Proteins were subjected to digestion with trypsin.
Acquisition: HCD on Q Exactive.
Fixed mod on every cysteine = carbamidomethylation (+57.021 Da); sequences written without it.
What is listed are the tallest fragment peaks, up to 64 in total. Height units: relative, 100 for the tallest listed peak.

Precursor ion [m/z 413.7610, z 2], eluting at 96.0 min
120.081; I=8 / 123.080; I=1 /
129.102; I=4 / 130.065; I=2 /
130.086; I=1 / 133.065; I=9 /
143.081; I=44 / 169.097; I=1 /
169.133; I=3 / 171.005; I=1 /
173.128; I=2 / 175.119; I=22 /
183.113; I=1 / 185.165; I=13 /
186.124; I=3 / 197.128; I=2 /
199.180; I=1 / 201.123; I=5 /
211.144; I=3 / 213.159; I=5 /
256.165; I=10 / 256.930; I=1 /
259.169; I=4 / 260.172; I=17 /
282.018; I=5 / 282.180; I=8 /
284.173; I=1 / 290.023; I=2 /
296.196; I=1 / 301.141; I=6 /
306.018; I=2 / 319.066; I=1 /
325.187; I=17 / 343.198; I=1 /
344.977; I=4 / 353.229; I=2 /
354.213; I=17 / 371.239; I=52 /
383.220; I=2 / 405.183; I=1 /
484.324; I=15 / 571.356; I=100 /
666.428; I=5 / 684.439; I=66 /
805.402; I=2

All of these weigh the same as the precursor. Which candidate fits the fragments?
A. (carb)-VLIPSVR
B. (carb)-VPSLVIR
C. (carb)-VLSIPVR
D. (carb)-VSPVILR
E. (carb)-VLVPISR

Answer: C

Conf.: probable, 85%
Annotated peaks:
175.12 y1+
371.24 y3+
484.32 y4+
571.36 y5+
684.44 y6+
143.08 b1+
256.17 b2+
343.20 b3+
353.23 y3-H2O+
354.21 y3-NH3+
666.43 y6-H2O+
325.19 b3-H2O+
169.13 int(PV-CO)
173.13 int(LS-CO)
183.11 int(LS-H2O)
197.13 int(PV)
201.12 int(LS)
211.14 int(IP)